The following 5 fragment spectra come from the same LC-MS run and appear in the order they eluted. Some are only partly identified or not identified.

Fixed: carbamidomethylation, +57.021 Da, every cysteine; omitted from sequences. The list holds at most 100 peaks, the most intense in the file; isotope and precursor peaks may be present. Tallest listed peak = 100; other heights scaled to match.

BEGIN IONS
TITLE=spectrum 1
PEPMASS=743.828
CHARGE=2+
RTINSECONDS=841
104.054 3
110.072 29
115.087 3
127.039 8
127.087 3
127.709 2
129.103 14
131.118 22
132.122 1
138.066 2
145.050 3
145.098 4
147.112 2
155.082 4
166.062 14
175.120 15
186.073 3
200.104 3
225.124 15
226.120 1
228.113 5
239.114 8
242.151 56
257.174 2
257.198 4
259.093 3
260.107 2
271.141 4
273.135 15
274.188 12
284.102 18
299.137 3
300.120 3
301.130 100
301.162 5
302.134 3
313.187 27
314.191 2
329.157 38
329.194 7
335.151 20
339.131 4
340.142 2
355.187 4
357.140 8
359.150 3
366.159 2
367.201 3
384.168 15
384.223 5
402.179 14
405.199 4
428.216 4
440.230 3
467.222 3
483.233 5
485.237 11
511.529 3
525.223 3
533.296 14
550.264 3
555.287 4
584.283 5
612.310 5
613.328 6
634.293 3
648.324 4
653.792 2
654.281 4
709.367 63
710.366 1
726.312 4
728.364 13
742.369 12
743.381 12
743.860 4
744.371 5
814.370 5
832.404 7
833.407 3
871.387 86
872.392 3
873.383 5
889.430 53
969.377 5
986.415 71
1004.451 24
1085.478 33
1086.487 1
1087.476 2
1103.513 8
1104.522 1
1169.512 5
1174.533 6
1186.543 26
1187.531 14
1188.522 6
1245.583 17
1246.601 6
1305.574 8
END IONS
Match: unidentified
Some peaks fit a peptide that may have been co-isolated: LQAAVDGPSDKKEE [z=2] - b2 242.15, b3 313.19, b4 384.22, y3 405.20, y4 533.30, y5 648.32, y7 832.40, y8 889.43, y9 1004.45

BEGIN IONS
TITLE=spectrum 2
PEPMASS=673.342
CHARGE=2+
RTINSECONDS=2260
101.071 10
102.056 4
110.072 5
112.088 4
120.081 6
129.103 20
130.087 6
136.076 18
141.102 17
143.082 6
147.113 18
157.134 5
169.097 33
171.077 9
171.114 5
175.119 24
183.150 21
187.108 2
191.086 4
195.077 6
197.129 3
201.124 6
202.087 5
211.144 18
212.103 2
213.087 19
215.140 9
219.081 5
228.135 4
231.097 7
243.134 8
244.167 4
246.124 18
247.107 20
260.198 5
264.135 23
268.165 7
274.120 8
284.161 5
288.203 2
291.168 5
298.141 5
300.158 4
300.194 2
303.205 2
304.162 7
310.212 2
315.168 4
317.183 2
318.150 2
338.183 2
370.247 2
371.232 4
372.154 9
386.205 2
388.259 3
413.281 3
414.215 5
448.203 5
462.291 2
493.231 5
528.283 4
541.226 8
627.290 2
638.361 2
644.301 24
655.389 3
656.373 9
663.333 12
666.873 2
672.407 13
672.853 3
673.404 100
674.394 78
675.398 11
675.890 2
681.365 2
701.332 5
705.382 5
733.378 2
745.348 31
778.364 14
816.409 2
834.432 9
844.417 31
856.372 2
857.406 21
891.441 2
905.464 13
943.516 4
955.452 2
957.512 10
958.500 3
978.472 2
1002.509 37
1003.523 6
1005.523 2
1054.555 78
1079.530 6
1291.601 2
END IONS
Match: QYPLVTPNEER - 0.95
Annotation:
m/z 101.07: a1
m/z 102.06: imm E
m/z 112.09: imm R-NH3
m/z 136.08: imm Y
m/z 175.12: y1
m/z 264.14: a2
m/z 274.12: b2-H2O
m/z 304.16: y2
m/z 310.21: internal-PLV
m/z 372.15: b3-NH3
m/z 644.30: y5
m/z 745.35: y6
m/z 844.42: y7
m/z 1054.56: y9

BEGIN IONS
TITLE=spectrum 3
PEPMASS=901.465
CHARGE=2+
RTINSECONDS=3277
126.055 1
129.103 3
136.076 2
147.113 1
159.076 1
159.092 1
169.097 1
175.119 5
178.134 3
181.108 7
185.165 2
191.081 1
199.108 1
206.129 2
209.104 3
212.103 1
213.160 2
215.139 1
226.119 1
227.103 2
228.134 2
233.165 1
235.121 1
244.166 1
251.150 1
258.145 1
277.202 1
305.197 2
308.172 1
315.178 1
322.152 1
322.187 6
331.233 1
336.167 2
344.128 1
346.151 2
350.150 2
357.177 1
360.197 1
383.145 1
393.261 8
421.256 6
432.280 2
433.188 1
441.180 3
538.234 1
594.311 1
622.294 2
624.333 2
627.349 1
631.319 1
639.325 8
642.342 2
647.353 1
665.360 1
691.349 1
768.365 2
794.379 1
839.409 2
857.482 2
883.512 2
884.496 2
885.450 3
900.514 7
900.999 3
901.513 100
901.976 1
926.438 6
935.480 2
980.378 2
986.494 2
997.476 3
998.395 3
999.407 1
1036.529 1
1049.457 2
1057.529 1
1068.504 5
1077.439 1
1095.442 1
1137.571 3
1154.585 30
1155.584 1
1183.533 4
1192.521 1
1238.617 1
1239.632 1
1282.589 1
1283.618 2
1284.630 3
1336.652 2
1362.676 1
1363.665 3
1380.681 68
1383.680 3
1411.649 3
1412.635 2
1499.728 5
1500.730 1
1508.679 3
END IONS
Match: LVAHPEPATGYTLEFR selected as M+1 - 0.90
Annotation:
m/z 136.08: imm Y
m/z 159.08: internal-TG
m/z 169.10: internal-PA
m/z 175.12: y1
m/z 181.11: internal-AH-CO
m/z 185.17: a2
m/z 199.11: internal-PE-CO
m/z 209.10: internal-AH
m/z 213.16: b2
m/z 215.14: internal-TL
m/z 227.10: internal-PE
m/z 235.12: internal-HP
m/z 308.17: internal-VAH
m/z 322.19: y2
m/z 393.26: a4
m/z 421.26: b4
m/z 647.35: b6
m/z 665.36: y5
m/z 885.45: y7
m/z 986.49: y8
m/z 1057.53: y9
m/z 1154.59: y10
m/z 1155.58: y10 isotope
m/z 1283.62: y11
m/z 1284.63: y11 isotope
m/z 1362.68: y12-H2O
m/z 1363.67: y12-NH3
m/z 1380.68: y12
m/z 1499.73: y13-H2O
m/z 1500.73: y13-H2O isotope

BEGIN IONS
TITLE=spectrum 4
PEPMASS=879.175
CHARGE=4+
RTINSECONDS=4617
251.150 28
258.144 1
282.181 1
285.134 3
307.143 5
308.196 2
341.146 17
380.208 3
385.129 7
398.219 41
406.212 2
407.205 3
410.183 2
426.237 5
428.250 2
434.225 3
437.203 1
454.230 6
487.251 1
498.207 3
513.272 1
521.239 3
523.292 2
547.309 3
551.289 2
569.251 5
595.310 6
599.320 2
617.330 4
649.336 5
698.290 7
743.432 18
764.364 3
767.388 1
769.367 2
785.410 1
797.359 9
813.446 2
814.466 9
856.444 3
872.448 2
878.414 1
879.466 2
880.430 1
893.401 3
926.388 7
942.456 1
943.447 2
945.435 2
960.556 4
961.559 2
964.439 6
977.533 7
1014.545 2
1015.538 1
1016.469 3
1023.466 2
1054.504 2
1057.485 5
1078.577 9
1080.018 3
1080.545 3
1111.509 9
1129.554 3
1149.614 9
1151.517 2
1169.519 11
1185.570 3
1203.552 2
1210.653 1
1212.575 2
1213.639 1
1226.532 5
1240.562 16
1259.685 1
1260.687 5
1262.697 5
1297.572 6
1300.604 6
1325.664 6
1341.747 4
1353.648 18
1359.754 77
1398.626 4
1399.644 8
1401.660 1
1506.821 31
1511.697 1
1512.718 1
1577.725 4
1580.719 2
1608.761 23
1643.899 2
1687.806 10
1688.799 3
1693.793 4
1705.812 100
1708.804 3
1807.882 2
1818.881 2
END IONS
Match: no confident match

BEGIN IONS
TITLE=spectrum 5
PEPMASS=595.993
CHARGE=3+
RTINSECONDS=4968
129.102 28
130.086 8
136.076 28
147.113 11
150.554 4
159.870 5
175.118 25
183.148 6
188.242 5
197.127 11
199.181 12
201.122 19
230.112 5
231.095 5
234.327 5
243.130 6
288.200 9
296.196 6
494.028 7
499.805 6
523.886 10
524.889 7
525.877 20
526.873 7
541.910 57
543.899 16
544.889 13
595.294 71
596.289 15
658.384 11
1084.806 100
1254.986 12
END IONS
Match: unassigned

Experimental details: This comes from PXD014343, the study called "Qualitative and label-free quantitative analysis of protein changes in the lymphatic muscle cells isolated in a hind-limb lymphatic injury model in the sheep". Derived from Ovis aries. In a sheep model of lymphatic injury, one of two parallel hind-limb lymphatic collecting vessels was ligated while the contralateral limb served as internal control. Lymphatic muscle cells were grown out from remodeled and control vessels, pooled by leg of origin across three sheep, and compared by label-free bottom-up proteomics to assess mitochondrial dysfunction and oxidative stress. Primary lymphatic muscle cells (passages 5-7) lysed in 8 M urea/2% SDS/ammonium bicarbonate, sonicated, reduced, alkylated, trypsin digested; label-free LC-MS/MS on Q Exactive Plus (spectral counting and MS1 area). The sample: material: primary lymphatic muscle cells (cultured); medium: DMEM high glucose with 10% fetal bovine serum; pooling: cells pooled from three sheep by leg of origin. The protein sample was treated with trypsin for digestion.